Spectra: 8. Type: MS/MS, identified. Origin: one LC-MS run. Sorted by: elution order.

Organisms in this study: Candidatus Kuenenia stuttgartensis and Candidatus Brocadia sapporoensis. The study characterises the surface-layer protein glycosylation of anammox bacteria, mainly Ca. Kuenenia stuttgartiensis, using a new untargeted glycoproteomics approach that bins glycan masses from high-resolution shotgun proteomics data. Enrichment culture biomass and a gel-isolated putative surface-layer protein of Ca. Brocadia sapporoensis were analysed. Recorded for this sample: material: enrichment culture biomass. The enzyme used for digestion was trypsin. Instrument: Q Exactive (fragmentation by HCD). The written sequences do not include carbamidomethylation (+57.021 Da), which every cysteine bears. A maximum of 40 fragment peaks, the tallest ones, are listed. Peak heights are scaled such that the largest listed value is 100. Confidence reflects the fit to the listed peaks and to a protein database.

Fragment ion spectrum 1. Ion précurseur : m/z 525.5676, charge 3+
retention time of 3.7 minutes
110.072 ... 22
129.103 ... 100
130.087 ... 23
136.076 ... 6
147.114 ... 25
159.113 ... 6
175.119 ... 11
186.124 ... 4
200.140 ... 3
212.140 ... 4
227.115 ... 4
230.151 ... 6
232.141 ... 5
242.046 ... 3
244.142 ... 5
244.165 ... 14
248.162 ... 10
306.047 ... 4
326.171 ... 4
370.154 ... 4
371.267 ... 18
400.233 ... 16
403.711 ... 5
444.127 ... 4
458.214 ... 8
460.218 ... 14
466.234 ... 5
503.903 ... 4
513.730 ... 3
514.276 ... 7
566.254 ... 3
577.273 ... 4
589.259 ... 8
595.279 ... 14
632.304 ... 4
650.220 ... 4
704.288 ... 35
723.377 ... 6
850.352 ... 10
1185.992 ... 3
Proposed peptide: SRTDEDM(+15.99)KESMTK as its M+1 isotope
Estimated probability: 0.99
Modifications: oxidation on M7
Explained intensity: 60%
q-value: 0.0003
Neutral mass: 1573.681 Da (M+1 peak)
What each peak is: 129.103 y1-H2O | 130.087 y1-NH3 | 147.114 y1 | 227.115 b2-NH3 | 230.151 y2-H2O | 244.142 b2 | 248.162 y2 | 460.218 b4 | 466.234 y4 | 503.903 p-CH4SO^3 | 577.273 y5-H2O | 589.259 b5 | 595.279 y5 | 704.288 b6 | 723.377 y6

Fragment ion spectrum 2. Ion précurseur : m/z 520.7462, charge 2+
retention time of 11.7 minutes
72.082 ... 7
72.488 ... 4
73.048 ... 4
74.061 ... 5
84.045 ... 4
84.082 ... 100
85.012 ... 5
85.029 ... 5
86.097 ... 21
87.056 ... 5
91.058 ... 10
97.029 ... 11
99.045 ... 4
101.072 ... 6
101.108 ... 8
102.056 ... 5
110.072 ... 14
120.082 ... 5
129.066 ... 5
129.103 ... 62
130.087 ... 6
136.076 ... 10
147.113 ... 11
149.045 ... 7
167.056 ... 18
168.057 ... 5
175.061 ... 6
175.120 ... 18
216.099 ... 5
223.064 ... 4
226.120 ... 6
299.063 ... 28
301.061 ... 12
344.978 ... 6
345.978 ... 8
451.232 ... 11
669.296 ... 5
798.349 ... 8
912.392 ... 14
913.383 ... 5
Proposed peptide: KNEW(+31.99)FER
Estimated probability: 0.85
Modifications: dioxidation on W4
Precursor error: +5.3 ppm
Explained intensity: 39%
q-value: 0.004
Neutral mass: 1039.478 Da
What each peak is: 84.045 imm(E-H2O) | 84.082 imm(K-NH3) | 87.056 imm(N) | 101.108 a1 | 102.056 imm(E) | 120.082 imm(F) | 175.120 y1 | 226.120 b2-NH3 | 451.232 y3 | 669.296 y4 | 798.349 y5 | 912.392 y6

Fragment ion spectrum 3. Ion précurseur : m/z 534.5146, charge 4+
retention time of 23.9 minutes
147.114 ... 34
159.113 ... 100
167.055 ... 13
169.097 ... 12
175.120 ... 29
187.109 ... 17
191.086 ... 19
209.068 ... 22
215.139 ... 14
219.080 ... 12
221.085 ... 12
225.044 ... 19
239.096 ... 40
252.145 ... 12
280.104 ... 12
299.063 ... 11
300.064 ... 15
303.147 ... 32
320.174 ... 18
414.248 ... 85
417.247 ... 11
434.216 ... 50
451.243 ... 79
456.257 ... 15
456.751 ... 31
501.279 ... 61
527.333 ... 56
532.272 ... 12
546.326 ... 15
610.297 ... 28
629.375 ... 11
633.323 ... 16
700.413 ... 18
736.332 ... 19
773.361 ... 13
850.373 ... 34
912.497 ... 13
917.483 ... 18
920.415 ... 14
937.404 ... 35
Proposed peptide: SVTQAHPAMANDPN(+0.98)AKPTGAR
Estimated probability: 0.85
Modifications: deamidation on N14
Precursor error: +3.2 ppm
Explained intensity: 32%
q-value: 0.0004
Neutral mass: 2134.029 Da
What each peak is: 159.113 a2 | 169.097 b2-H2O | 175.120 y1 | 187.109 b2 | 434.216 QAHP internal | 456.751 y9^2 | 501.279 y5 | 629.375 y6 | 700.413 y7 | 912.497 y9

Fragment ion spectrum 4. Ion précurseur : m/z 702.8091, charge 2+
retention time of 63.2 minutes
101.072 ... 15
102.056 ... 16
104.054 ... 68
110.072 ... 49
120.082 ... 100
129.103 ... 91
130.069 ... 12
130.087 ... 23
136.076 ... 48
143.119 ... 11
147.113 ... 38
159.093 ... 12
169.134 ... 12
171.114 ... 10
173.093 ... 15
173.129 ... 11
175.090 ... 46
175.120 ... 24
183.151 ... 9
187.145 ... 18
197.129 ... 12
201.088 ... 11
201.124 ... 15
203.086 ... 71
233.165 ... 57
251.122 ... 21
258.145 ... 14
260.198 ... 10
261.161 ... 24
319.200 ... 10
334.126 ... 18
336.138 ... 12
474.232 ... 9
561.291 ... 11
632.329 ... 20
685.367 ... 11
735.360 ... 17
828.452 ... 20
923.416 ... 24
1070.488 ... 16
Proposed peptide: MAMFGMSAEEATK as its M+1 isotope
Estimated probability: 0.99
Modifications: none
Explained intensity: 56%
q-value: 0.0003
Neutral mass: 1403.604 Da (M+1 peak)
What each peak is: 102.056 imm(E) | 104.054 imm(M) | 120.082 imm(F) | 129.103 y1-H2O | 130.087 y1-NH3 | 147.113 y1 | 173.093 AT internal | 175.090 a2 | 201.088 AE internal | 203.086 b2 | 319.200 y3 | 334.126 b3 | 336.138 MFG internal | 735.360 y7 | 923.416 y9 | 1070.488 y10

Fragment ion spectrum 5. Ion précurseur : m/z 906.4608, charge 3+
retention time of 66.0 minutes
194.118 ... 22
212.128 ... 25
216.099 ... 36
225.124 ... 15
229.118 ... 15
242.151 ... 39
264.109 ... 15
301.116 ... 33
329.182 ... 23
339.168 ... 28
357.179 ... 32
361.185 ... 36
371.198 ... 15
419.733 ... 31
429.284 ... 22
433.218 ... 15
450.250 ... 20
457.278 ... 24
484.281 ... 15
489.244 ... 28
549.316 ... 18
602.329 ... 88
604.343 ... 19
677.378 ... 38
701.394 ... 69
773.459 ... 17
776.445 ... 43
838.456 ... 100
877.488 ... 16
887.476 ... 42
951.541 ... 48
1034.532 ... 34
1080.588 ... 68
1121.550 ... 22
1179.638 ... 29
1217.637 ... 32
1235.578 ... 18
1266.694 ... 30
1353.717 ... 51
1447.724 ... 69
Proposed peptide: KSQIFTTAEDNQSSVEIHVLQGER as its M+1 isotope
Estimated probability: 0.98
Modifications: none
Explained intensity: 61%
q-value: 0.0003
Neutral mass: 2716.361 Da (M+1 peak)
What each peak is: 216.099 SQ internal | 229.118 VE internal | 242.151 QI internal | 329.182 SQI internal | 361.185 y3 | 419.733 y7^2 | 429.284 a4 | 457.278 b4 | 489.244 y4 | 602.329 y5 | 604.343 b5 | 701.394 y6 | 838.456 y7 | 877.488 b8 | 951.541 y8 | 1080.588 y9 | 1121.550 b10 | 1179.638 y10 | 1235.578 b11 | 1266.694 y11 | 1353.717 y12

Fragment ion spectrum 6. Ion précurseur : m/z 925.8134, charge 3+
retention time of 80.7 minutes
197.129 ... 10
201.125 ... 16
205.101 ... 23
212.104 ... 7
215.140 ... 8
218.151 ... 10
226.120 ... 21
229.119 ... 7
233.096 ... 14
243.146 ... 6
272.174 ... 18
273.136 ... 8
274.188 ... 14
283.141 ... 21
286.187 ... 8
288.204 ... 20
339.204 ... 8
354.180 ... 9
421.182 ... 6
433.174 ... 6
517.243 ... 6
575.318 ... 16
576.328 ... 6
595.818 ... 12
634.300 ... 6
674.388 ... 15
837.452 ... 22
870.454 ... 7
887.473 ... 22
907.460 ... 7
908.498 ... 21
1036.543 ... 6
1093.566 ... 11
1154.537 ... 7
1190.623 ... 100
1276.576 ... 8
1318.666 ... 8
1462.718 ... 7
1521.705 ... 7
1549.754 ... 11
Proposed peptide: TMEAVNKLPQISGSGAPGQAYVSAELR as its M+1 isotope
Estimated probability: 0.98
Modifications: none
Explained intensity: 75%
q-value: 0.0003
Neutral mass: 2774.418 Da (M+1 peak)
What each peak is: 201.125 IS internal | 205.101 a2 | 226.120 PQ internal | 233.096 b2 | 243.146 NK internal | 283.141 PGQ internal | 288.204 y2 | 339.204 LPQ internal | 354.180 APGQ internal | 433.174 b4 | 517.243 PGQAY internal | 575.318 y5 | 595.818 y11^2 | 674.388 y6 | 837.452 y7 | 870.454 b8-NH3 | 887.473 b8 | 908.498 y8 | 1036.543 y9 | 1093.566 y10 | 1190.623 y11 | 1318.666 y13 | 1462.718 y15 | 1549.754 y16

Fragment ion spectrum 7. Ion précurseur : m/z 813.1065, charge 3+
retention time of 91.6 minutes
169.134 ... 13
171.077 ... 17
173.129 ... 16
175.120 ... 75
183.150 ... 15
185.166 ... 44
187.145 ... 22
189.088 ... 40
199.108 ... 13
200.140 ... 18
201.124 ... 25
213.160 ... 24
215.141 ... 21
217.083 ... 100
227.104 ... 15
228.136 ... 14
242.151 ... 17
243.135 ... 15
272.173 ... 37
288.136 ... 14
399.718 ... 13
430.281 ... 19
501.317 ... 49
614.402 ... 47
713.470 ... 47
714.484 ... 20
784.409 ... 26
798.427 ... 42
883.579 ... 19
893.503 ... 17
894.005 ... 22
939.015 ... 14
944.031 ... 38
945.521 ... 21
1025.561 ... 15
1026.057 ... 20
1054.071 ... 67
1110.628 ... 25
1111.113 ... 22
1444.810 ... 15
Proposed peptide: SEIGYTGQRPAEYTAVVLAAAIR as its M+1 isotope
Estimated probability: 0.99
Modifications: none
Explained intensity: 64%
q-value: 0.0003
Neutral mass: 2436.298 Da (M+1 peak)
What each peak is: 175.120 y1 | 185.166 VL-CO internal | 189.088 a2 | 213.160 VL internal | 215.141 EI-CO internal | 217.083 b2 | 243.135 EI internal | 430.281 y4 | 501.317 y5 | 614.402 y6 | 713.470 y7 | 883.579 y9 | 893.503 y17^2 | 894.005 y17^2 M+1 | 944.031 y18^2 | 1025.561 y19^2 | 1026.057 y19^2 M+1 | 1054.071 y20^2 | 1110.628 y21^2 | 1444.810 y14

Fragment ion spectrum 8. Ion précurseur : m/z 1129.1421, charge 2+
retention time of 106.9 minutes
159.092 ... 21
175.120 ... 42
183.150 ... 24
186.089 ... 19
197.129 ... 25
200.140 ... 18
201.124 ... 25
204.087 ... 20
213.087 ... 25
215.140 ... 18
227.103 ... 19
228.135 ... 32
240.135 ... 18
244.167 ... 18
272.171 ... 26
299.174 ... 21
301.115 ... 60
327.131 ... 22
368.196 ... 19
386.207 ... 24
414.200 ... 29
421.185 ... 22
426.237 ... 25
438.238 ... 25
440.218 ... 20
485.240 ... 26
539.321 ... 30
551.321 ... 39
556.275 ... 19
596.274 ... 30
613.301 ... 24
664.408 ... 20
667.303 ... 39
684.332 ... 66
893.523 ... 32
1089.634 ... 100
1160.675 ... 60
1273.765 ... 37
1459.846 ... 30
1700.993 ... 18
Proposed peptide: DANIAAGAISVLAPVGTAILGYAK as its M+1 isotope
Estimated probability: 0.99
Modifications: none
Explained intensity: 74%
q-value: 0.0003
Neutral mass: 2256.270 Da (M+1 peak)
What each peak is: 186.089 AN internal | 197.129 PV internal | 200.140 y2-H2O | 201.124 y2-NH3 | 228.135 NI internal | 299.174 ANI internal | 301.115 b3 | 386.207 a4 | 414.200 b4 | 426.237 PVGTA internal | 438.238 y4 | 485.240 b5 | 539.321 PVGTAI internal | 551.321 y5 | 556.275 b6 | 596.274 b7-NH3 | 613.301 b7 | 664.408 y6 | 667.303 b8-NH3 | 684.332 b8 | 893.523 y9 | 1089.634 y11 | 1160.675 y12 | 1273.765 y13 | 1459.846 y15 | 1700.993 y18